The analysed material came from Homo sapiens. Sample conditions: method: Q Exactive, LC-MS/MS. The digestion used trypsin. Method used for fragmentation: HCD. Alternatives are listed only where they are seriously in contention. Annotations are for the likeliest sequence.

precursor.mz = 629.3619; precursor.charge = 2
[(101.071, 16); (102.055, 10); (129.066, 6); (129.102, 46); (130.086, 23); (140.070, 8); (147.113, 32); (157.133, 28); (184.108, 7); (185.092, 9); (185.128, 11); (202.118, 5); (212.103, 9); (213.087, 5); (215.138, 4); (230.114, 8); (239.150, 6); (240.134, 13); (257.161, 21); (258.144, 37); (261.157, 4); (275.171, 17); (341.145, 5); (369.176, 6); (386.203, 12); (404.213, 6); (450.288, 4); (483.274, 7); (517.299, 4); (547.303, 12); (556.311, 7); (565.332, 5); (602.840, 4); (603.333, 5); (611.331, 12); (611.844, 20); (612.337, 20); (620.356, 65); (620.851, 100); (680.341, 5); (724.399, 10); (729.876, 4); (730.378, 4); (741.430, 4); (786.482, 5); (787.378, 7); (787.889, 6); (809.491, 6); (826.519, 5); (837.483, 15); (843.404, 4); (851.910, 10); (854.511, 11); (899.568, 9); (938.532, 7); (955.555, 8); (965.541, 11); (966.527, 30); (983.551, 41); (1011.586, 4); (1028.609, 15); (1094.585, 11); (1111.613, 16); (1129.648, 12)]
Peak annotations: 147.113 (y1+ +K), 275.171 (y2+ +Q), 404.213 (y3+ +E), 517.299 (y4+ +L), 786.482 (y6+ +RL), 899.568 (y7+ +L), 450.288 (y7++), 1028.609 (y8+ +E), 1129.648 (y9+ +T), 565.332 (y9++), 230.114 (b2+ +QT), 741.430 (b6+), 854.511 (b7+ +L), 983.551 (b8+ +E), 1111.613 (b9+ +Q), 556.311 (b9++), 129.102 (y1-H2O+), 130.086 (y1-NH3+), 257.161 (y2-H2O+), 258.144 (y2-NH3+), 386.203 (y3-H2O+), 1011.586 (y8-NH3+), 212.103 (b2-H2O+), 213.087 (b2-NH3+), 341.145 (b3-H2O+), 724.399 (b6-NH3+), 837.483 (b7-NH3+), 965.541 (b8-H2O+), 966.527 (b8-NH3+), 483.274 (b8-H2O++), 1094.585 (b9-NH3+), 547.303 (b9-H2O++), 101.071 (a1+), 202.118 (a2+), 826.519 (a7+), 955.555 (a8+), 620.356 (prec-H2O++), 620.851 (prec-NH3++), 102.055 (Imm-E)
Hits:
#1 QTELRLLEQK: near certain, 99%
Mods: none
Elemental formula: C54H96N16O18
Mass error: +0.3 ppm
Explained intensity: 75%
Cleavages seen: 8 of 9
From protein: Pinin (PNN, Q9H307)
Protein positions: 203-212
Precursor neutral mass: 1256.709 Da
Residues whose order the peaks leave open: R5-L6